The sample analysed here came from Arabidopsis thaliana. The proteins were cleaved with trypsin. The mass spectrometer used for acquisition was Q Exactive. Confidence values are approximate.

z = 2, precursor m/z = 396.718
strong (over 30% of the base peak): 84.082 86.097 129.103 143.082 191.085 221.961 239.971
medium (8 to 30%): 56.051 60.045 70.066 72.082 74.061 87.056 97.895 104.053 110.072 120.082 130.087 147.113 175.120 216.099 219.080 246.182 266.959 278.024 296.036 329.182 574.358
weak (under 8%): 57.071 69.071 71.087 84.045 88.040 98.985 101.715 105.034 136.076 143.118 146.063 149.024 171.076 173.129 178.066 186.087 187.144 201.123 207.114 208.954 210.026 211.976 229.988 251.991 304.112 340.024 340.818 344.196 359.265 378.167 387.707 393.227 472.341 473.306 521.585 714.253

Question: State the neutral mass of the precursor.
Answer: In daltons, 791.421, from (m/z − 1.00728) × 2.

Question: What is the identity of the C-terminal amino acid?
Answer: The residue is lysine (K).

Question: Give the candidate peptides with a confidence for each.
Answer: {"SMTNIVK": "99%"}

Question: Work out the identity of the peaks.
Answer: a2+ at 191.085, immonium L/I at 86.097, y1-H2O+ at 129.103, immonium K-NH3 at 84.082, y5+ at 574.358, y1+ at 147.113, int. TNI at 329.182, immonium V at 72.082, a1+ at 60.045, y2+ at 246.182, y1-NH3+ at 130.087, immonium M at 104.053, b2+ at 219.080, immonium N at 87.056, immonium T at 74.061, y6-H2O++ at 344.196, y3+ at 359.265, y4+ at 473.306